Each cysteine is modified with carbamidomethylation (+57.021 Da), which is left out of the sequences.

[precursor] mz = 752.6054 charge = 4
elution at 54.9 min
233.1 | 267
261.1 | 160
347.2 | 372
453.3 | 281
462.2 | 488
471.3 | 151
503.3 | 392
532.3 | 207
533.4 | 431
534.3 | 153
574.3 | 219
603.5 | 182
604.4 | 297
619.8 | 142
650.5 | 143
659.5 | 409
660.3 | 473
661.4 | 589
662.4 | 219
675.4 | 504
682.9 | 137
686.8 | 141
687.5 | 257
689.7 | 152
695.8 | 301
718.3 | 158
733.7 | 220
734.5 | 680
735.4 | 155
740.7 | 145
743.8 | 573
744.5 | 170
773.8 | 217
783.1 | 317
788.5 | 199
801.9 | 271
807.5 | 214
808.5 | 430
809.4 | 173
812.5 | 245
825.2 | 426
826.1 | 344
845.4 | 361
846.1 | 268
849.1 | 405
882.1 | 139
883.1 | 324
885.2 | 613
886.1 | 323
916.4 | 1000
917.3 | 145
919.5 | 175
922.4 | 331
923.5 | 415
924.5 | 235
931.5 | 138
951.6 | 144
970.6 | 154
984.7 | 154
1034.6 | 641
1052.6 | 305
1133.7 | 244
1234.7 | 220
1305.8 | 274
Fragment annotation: a2 = 233.1, b2 = 261.1, y3 = 347.2, y4 = 462.2, y5 = 533.4, y6 = 604.4, y11++ = 619.8, y7 = 661.4, y7 iso1 = 662.4, b19+++ = 783.1, b14-H2O++ = 807.5, y8 = 808.5, y8 iso1 = 809.4, y21+++ = 825.2, y15++ = 846.1, y22+++ or b22+++ = 849.1, b15++ = 885.2, y24+++ = 916.4, y9 = 923.5, y17++ = 951.6, y10 = 1052.6
Proposed sequence: FLTTAHDRYPNAMIHWEDFGAAN(+0.98)ATR with an M+1 precursor 0.35; else FLTTAHDRYPN(+0.98)AMIHWEDFGAAN(+0.98)ATR 0.25; else FLTTAHDRYPN(+0.98)AMIHWEDFGAANATR with an M+1 precursor 0.20; else FLTTAHDR(+0.98)YPNAMIHWEDFGAAN(+0.98)ATR 0.05; else something else 0.15

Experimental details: The material is from Cutibacterium granulosum DSM 20700. Protease used: trypsin. The fragmentation method was CID, and the measurements were made on Orbitrap Fusion Lumos. Fragment m/z values are accurate only to about 0.5.